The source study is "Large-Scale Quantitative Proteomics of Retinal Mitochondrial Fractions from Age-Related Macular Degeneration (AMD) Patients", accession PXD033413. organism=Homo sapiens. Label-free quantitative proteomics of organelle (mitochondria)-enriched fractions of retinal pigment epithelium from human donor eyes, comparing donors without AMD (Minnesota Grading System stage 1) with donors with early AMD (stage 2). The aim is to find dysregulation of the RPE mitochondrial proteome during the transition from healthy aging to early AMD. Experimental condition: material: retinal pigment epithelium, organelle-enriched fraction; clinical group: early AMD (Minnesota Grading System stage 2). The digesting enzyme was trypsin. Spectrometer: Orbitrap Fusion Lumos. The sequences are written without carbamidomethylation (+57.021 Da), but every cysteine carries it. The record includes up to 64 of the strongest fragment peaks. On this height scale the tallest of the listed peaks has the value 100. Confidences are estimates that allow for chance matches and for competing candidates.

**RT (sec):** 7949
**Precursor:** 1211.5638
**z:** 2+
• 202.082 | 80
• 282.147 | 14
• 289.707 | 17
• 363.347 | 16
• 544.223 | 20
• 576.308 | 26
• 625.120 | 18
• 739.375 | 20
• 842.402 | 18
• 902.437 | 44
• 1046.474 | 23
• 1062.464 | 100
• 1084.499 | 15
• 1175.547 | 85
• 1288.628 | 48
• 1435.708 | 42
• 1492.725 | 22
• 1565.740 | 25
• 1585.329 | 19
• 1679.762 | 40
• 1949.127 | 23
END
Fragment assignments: 576.31 [y5], 739.38 [y6 +Y], 902.44 [y7 +Y], 1062.46 [y8 +C], 1175.55 [y9 +L], 1288.63 [y10 +L], 1435.71 [y11 +F], 1679.76 [y13 +DE], 202.08 [b2 +SN], 544.22 [PTTED internal]
Matches: {"SNIPTTEDEFLLCYYSNSLR": "fairly high"}
Error: -1.2 ppm; Bonds covered: 9 of 19; Observed mass: 2421.113 Da